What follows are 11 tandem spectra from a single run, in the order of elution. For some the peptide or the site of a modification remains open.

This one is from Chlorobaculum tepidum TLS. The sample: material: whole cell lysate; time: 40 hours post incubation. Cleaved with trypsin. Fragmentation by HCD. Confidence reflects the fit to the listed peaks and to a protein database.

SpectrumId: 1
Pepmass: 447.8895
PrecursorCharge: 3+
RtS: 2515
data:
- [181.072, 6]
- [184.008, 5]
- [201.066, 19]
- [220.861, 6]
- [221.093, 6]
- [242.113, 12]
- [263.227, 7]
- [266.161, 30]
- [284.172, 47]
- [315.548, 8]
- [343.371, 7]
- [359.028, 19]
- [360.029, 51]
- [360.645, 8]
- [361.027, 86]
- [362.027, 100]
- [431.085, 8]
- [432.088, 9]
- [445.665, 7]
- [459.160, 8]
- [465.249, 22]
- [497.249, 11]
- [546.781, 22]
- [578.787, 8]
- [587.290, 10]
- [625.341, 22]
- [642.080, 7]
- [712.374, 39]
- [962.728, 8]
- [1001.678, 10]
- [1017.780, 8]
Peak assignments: no assignments
Possible peptides: none found

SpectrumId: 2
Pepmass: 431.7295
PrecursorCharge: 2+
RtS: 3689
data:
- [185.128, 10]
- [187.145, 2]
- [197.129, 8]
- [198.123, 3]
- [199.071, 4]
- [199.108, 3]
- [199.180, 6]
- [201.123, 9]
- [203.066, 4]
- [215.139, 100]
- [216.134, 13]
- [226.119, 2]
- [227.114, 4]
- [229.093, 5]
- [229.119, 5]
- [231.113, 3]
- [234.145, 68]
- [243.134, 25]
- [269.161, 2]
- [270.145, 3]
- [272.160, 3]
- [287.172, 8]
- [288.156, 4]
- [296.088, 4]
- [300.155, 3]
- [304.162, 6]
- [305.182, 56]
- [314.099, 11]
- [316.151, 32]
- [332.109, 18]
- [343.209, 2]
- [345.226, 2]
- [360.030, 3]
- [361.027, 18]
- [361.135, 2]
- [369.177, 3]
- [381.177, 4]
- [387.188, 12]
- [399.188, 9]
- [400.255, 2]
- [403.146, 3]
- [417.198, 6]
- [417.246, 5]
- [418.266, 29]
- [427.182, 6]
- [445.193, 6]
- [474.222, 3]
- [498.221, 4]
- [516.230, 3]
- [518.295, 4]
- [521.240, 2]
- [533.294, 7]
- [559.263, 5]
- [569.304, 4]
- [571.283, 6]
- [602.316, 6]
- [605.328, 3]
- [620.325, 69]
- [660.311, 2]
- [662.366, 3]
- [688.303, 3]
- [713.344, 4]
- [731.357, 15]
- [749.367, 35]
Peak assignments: no assignments
Possible peptides: unknown

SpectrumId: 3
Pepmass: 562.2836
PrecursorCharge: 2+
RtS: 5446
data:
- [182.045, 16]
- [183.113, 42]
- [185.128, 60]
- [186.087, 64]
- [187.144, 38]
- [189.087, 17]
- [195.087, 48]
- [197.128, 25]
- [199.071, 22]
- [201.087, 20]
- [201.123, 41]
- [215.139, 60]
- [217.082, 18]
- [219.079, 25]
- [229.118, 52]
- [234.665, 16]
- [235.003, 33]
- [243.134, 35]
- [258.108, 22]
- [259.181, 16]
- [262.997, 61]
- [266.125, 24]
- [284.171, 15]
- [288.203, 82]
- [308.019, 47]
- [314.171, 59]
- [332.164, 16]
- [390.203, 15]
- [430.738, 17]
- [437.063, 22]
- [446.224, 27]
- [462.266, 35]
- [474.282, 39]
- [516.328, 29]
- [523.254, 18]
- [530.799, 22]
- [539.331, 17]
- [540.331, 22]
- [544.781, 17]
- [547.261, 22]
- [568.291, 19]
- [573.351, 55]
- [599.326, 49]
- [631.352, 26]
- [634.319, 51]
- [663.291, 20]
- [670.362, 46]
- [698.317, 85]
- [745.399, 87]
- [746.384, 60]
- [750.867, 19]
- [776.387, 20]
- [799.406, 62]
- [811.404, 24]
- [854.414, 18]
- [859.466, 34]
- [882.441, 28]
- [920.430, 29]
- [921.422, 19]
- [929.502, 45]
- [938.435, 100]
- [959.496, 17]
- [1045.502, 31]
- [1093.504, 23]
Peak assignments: no assignments
Possible peptides: not identified

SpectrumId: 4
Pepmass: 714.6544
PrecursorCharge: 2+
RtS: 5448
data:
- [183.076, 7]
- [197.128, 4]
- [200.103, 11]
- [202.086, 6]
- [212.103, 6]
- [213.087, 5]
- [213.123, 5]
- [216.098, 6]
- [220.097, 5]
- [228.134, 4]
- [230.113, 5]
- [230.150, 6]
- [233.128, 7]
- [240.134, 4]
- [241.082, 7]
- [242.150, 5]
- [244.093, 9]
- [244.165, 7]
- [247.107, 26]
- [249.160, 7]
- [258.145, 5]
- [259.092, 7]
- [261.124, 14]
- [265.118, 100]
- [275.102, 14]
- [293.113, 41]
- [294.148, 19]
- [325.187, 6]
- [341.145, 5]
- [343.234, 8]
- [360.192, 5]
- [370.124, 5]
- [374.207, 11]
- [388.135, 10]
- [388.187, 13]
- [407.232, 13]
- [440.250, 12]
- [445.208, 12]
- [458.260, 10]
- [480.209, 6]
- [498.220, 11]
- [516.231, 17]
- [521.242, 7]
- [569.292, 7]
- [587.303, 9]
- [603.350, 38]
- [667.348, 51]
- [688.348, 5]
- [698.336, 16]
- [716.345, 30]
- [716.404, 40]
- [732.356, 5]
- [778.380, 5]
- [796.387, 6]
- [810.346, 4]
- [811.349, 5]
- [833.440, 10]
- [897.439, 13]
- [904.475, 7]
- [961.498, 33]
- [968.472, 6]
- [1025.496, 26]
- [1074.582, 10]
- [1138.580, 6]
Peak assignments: no assignments
Possible peptides: none found

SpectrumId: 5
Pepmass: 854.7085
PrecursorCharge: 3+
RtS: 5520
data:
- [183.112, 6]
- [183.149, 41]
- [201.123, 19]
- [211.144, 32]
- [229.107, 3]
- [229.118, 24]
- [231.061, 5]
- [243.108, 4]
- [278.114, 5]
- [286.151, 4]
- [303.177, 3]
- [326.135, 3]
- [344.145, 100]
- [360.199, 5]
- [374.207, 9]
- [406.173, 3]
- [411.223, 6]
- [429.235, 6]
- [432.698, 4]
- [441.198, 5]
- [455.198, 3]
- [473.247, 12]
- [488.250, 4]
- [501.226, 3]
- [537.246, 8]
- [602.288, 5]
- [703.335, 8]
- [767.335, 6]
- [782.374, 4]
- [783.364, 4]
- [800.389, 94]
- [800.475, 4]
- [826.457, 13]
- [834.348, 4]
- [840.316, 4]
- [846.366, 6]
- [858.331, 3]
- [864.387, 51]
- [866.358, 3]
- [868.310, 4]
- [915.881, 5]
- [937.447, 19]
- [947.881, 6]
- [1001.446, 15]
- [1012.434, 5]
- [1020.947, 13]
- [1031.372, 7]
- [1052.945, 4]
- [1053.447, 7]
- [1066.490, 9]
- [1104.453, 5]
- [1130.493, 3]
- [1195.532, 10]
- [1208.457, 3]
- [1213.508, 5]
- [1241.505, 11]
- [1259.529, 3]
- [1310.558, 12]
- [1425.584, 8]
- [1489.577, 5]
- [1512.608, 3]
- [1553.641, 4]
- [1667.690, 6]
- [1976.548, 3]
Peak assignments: no assignments
Possible peptides: unassigned
Part of the spectrum fits: IDDLPLYNQDDEEHPTESM(+15.99)QR (3+), giving b_2 229.118, y_2 303.177, b_3 344.145, y_4 537.246, y_6 767.335, y_7 864.387, y_8 1001.446, y_9 1130.493, y_10 1259.529, y_12 1489.577

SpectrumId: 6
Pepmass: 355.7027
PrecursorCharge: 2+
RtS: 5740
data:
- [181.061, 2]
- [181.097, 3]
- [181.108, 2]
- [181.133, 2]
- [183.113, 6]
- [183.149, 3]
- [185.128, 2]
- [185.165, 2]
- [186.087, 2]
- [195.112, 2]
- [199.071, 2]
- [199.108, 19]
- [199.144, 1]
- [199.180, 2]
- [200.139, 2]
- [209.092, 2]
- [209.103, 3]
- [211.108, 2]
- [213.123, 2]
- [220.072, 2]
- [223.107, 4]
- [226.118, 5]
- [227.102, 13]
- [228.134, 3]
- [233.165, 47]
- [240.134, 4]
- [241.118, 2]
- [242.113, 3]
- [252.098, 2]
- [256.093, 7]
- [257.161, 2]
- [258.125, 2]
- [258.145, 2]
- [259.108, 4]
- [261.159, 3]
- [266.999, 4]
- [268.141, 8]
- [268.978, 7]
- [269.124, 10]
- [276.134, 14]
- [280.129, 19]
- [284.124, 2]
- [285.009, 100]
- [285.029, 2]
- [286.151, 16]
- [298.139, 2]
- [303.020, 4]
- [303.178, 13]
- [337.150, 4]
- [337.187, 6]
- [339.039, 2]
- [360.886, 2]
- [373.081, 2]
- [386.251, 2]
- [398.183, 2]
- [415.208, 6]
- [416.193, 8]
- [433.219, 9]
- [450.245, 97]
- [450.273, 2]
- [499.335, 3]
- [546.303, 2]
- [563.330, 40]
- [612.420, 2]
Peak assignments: no assignments
Possible peptides: unassigned

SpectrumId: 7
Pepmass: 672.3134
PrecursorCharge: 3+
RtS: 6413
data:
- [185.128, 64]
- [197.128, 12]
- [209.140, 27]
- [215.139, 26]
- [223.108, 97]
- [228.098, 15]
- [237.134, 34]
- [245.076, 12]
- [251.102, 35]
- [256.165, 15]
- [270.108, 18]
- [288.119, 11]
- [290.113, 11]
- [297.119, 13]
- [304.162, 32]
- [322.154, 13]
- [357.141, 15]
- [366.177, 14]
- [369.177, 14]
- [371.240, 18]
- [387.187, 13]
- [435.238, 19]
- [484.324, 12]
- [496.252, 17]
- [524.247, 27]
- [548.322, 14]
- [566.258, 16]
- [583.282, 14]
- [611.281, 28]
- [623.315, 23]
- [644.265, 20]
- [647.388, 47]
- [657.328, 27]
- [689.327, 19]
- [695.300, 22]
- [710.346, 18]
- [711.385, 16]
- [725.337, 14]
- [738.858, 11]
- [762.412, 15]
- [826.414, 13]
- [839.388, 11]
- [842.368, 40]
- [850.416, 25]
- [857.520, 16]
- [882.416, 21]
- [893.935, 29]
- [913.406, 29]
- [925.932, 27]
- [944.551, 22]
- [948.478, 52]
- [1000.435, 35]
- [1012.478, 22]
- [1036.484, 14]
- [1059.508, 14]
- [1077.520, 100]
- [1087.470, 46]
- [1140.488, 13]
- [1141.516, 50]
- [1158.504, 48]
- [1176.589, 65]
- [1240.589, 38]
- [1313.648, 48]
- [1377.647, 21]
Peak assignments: no assignments
Possible peptides: unidentified
Part of the spectrum fits: ALASSAFEFDER (2+), giving b_2 185.128, b_3 256.165, y_2 304.162, y_4 566.258, y_5 695.300, y_6 842.368, y_7 913.406, y_8 1000.435, y_9 1087.470, y_10 1158.504

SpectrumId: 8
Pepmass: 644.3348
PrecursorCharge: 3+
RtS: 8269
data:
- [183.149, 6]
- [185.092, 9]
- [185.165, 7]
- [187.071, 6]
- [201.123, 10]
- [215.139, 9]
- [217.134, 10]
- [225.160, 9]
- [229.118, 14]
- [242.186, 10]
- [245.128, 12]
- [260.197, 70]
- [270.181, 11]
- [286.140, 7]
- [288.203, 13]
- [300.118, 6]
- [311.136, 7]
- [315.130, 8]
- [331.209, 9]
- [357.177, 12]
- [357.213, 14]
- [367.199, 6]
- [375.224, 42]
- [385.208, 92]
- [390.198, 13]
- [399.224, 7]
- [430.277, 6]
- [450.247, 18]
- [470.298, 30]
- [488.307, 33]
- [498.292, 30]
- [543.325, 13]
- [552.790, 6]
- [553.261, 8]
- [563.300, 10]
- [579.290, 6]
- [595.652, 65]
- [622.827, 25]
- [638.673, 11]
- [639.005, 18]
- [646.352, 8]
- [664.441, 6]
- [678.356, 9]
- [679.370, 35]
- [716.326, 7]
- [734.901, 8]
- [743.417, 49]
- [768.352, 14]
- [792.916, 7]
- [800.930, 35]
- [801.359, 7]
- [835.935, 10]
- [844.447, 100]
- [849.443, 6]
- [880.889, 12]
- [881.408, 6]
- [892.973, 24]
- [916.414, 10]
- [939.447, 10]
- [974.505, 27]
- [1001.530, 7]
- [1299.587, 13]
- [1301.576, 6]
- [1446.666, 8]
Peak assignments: no assignments
Possible peptides: no reliable match

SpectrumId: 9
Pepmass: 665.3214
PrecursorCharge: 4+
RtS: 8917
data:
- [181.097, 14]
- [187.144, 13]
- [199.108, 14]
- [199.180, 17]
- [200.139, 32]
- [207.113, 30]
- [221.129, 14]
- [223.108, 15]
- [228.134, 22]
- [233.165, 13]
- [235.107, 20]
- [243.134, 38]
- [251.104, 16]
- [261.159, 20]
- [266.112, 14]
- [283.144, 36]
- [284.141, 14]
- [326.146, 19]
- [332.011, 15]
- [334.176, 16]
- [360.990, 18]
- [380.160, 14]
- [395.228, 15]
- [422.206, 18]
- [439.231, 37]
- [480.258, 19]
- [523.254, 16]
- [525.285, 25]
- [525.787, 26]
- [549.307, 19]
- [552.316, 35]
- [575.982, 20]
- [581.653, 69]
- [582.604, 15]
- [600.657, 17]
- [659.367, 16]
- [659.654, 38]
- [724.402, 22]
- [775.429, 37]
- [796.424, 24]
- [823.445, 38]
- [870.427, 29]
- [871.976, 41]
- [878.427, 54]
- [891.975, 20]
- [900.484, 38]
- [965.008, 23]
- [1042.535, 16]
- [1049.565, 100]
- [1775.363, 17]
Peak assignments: no assignments
Possible peptides: not identified

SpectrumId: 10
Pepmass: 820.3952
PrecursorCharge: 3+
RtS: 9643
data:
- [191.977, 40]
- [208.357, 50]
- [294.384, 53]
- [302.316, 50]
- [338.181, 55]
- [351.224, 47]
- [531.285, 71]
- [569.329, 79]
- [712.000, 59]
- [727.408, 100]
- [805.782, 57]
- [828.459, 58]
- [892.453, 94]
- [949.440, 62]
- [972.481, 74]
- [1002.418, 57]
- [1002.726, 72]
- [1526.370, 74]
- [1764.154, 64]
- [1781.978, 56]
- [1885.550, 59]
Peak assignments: no assignments
Possible peptides: no peptide assigned

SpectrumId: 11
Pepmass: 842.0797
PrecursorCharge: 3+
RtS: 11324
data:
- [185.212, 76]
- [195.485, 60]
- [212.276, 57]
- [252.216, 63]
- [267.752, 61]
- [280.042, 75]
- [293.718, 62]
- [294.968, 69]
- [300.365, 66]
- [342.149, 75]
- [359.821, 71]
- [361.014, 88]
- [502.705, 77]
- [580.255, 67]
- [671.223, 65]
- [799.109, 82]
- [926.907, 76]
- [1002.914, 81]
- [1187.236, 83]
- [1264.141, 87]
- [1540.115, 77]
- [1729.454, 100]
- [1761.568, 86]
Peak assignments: no assignments
Possible peptides: unknown